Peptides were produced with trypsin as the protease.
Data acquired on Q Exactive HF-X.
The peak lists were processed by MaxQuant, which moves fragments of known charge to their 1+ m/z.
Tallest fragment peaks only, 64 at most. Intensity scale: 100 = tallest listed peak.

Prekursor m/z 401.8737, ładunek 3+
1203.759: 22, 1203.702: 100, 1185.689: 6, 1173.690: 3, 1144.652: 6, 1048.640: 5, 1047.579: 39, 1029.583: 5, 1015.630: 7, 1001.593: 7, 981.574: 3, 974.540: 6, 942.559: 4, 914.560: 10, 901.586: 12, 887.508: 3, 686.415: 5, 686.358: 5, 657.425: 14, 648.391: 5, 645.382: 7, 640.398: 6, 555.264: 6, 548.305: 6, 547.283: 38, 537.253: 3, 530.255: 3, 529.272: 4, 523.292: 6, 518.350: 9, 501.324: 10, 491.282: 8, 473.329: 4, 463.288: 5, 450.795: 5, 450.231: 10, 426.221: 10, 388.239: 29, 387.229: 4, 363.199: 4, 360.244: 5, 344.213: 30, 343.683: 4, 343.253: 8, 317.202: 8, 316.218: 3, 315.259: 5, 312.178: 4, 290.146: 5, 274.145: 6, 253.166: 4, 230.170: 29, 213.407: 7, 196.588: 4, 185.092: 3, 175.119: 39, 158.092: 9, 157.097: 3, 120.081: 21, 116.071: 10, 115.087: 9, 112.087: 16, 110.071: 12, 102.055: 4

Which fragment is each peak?
175.119  y1
312.178  y2
426.221  y3
555.264  y4
344.213  b1
491.282  b2
548.305  b3
158.092  y1-NH3
537.253  y4-H2O
316.218  a1
463.288  a2
102.055  immonium E
110.071  immonium H
112.087  immonium R-NH3
120.081  immonium F
230.170  tag ion

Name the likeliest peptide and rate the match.
[+229.1629]-NFGTENHR (near certain, 99%)

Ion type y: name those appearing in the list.
y1, y2, y3 and y4.